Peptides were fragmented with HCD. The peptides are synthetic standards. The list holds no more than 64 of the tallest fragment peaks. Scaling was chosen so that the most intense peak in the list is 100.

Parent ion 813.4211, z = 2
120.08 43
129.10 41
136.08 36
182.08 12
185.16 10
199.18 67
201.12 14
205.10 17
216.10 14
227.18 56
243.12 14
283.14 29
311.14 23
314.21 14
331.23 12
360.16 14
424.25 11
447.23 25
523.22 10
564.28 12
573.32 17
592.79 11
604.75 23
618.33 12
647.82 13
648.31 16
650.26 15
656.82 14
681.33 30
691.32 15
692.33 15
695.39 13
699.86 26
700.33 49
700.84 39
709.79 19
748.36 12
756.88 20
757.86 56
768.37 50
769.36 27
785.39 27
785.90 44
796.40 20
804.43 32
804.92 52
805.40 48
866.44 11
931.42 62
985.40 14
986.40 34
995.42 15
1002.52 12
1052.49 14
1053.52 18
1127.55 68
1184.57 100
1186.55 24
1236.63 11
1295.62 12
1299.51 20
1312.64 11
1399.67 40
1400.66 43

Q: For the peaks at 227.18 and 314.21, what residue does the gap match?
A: The residue matching the gap of 87.03 is serine (S), residue mass 87.03.

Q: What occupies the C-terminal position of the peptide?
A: W, tryptophan.

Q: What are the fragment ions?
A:
y1 +W: 205.10
y4 +KGG: 447.23
y6 +SF: 681.33
y7 +S: 768.37
y8 +Y: 931.42
y10 +PV: 1127.55
y10^2: 564.28
y11 +G: 1184.57
y11^2: 592.79
y12 +Q: 1312.64
y12^2: 656.82
y13 +S: 1399.67
y13^2: 700.33
y14^2 +L: 756.88
b2 +IL: 227.18
b3 +S: 314.21
y12-H2O^2: 647.82
y12-NH3^2: 648.31
y13-H2O^2: 691.32
y14-NH3^2: 748.36
b4-H2O: 424.25
a2: 199.18
int(LS): 201.12
int(SQ): 216.10
imm F: 120.08
imm Y: 136.08

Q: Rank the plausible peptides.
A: ILSQGPVYSSFKGGW (confidence 99%)